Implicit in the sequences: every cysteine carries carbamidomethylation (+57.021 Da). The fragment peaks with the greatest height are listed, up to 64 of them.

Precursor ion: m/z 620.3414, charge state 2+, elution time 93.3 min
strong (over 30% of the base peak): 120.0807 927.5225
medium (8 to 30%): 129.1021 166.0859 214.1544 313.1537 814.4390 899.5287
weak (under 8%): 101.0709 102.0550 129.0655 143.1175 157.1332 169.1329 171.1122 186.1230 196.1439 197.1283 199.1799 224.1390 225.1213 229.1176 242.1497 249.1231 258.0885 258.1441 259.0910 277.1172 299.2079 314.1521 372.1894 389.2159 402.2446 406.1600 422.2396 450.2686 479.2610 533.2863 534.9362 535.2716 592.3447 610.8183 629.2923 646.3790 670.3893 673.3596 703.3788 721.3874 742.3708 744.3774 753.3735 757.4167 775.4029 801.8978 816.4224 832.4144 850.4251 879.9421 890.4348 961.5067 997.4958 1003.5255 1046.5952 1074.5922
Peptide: LAERTVSGIFF
How sure: almost certain
PTMs: none
Molecular formula: C58H90N14O16
Calculated monoisotopic mass: 1238.6659 Da
From protein: Ubiquitin carboxyl-terminal hydrolase CYLD (CYLD, Q9NQC7)
Residues: 153-163
Neutral mass: 1238.668 Da
What each peak is: {"y1 +F": 166.0859, "y2 +F": 313.1537, "b6": 670.3893, "b7 +S": 757.4167, "b8 +G": 814.4390, "b9 +I": 927.5225, "b10 +F": 1074.5922, "a2": 157.1332, "a9": 899.5287, "a10": 1046.5952, "GI-CO internal": 143.1175, "GI internal": 171.1122, "SGI internal": 258.1441, "imm(E)": 102.0550, "imm(F)": 120.0807}
Probable co-eluting peptide: QLFEELGKGAF/2 at m/z 619.82, with b2 242.1497, b3 389.2159, y4 422.2396, y5 479.2610, y6 592.3447, y7 721.3874, y8 850.4251, y9 997.4958

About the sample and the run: The sample comes from Homo sapiens. The sample: material: prefrontal cortex, sarkosyl-insoluble filament extract; clinical group: FTLD-TDP type C; extract: sarkosyl-insoluble, chymotrypsin digest; fraction: 1. Digestion of the proteins employed chymotrypsin. MS2 spectra: HCD, acquired on Q Exactive Plus.